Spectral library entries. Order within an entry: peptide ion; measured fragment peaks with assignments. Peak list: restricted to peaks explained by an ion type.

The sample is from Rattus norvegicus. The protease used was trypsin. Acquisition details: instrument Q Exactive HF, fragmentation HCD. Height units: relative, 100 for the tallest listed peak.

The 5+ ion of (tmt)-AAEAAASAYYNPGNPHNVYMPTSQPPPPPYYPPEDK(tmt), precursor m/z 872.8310
  136.076[40] <Imm-Y>
  195.113[6] <PP internal>
  199.108[6] <PT internal>
  230.171[4] <tag ion>
  359.203[17] <y4 2+>
  376.276[12] <y1>
  407.729[100] <y5 2+>
  414.199[7] <PTSQ internal>
  455.229[7] <PPPY internal>
  491.303[7] <y2>
  521.238[5] <PPYY internal>
  552.281[4] <PPPPY internal>
  572.326[7] <b4>
  618.293[10] <PPPYY internal>
  620.349[6] <y3>
  643.365[9] <b5>
  649.336[12] <PPPPPY internal>
  667.847[11] <y9 2+>
  714.402[8] <b6>
  715.343[6] <PPPPYY internal>
  716.372[27] <y10 2+>
  717.397[41] <y4>
  764.900[13] <y11 2+>
  783.421[7] <b7-H2O>
  801.433[7] <b7>
  813.421[32] <y12 2+>
  814.447[46] <y5>
  854.459[6] <b8-H2O>
  964.961[4] <b17 2+>
  977.515[4] <y6>
  1014.492[6] <b18 2+>
  1035.534[10] <b9>
  1096.028[13] <b19 2+>
  1161.552[17] <b20 2+>
  1198.593[5] <b10>
  1237.633[4] <y8>
  1312.640[12] <b11>
  1334.679[5] <y9>
  1359.143[5] <b24-H2O 2+>
  1368.153[7] <b24 2+>
  1431.735[4] <y10>
  1580.758[4] <b14>
Estimated confidence: high, 99%

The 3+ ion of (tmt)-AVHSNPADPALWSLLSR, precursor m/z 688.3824
  110.072[29] <Imm-H>
  141.102[11] <PA-CO internal>
  159.091[17] <Imm-W>
  169.098[20] <PA internal>
  175.119[24] <y1>
  213.087[7] <DP internal>
  230.171[31] <tag ion>
  269.171[19] <b3 2+>
  284.125[37] <PAD internal>
  303.682[7] <b4-H2O 2+>
  312.688[11] <b4 2+>
  360.703[33] <b5-H2O 2+>
  369.709[59] <b5 2+>
  400.278[28] <b2>
  418.235[30] <b6 2+>
  445.241[6] <b7-NH3 2+>
  453.757[7] <b7 2+>
  502.757[14] <b8-NH3 2+>
  511.268[46] <b8 2+>
  537.339[19] <b3>
  575.353[24] <y5>
  624.374[13] <b4>
  720.391[7] <y13 2+>
  738.405[33] <b5>
  761.433[36] <y6>
  874.515[17] <y7>
  945.557[11] <y8>
  1021.524[15] <b8>
  1042.609[100] <y9>
  1157.633[27] <y10>
  1325.716[10] <y12>
Estimated confidence: high, 99%

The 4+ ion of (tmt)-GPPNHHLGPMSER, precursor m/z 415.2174
  110.072[100] <Imm-H>
  112.087[35] <Imm-R-NH3>
  157.109[14] <y1-H2O>
  158.092[32] <y1-NH3>
  175.119[86] <y1>
  230.170[55] <tag ion>
  287.191[45] <b1>
  310.149[14] <y5 2+>
  384.242[12] <b2>
  391.194[93] <y3>
  435.233[17] <b6 2+>
  520.283[64] <b8 2+>
  522.231[33] <y4>
  595.342[27] <b4>
  732.405[29] <b5>
Estimated confidence: high, 99%

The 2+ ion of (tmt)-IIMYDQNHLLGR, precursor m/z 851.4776
  110.072[19] <Imm-H>
  136.076[9] <Imm-Y>
  175.119[32] <y1>
  230.171[100] <tag ion>
  315.261[24] <a1>
  343.255[56] <b1>
  456.340[17] <b2>
  679.369[8] <b9 2+>
  837.467[27] <y7>
  842.454[7] <p-H2O 2+>
  842.960[27] <p-NH3 2+>
  843.459[40] <p-NH3 2+ isotope>
  865.471[13] <b5>
  993.528[15] <b6>
  1115.567[8] <y9>
  1246.594[11] <y10>
  1359.693[17] <y11>
Estimated confidence: fairly high, 90%

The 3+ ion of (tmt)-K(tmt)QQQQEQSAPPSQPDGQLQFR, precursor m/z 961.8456
  175.119[5] <y1>
  230.170[3] <tag ion>
  322.187[4] <y2>
  410.205[9] <PPSQ internal>
  486.309[4] <b4 2+>
  550.337[8] <b5 2+>
  614.857[15] <b6 2+>
  622.284[7] <PPSQPD internal>
  678.886[28] <b7 2+>
  685.348[100] <y12 2+>
  713.397[15] <b8-H2O 2+>
  715.487[3] <b2>
  722.403[51] <b8 2+>
  748.412[32] <y6>
  748.917[37] <b9-H2O 2+>
  757.922[80] <b9 2+>
  806.449[8] <b10 2+>
  843.545[3] <b3>
  953.522[4] <b13-H2O 2+>
  954.003[4] <b13-NH3 2+>
  955.835[4] <p-H2O 3+>
  1068.559[5] <b15 2+>
  1088.548[4] <y9>
  1175.582[6] <y10>
  1228.714[4] <b6>
  1272.634[25] <y11>
  1369.687[68] <y12>
  1440.723[7] <y13>
  1443.800[10] <b8>
  1486.831[6] <a9>
  1496.812[5] <b9-H2O>
  1497.797[3] <b9-NH3>
  1514.836[38] <b9>
  1527.766[7] <y14>
Estimated confidence: high, 99%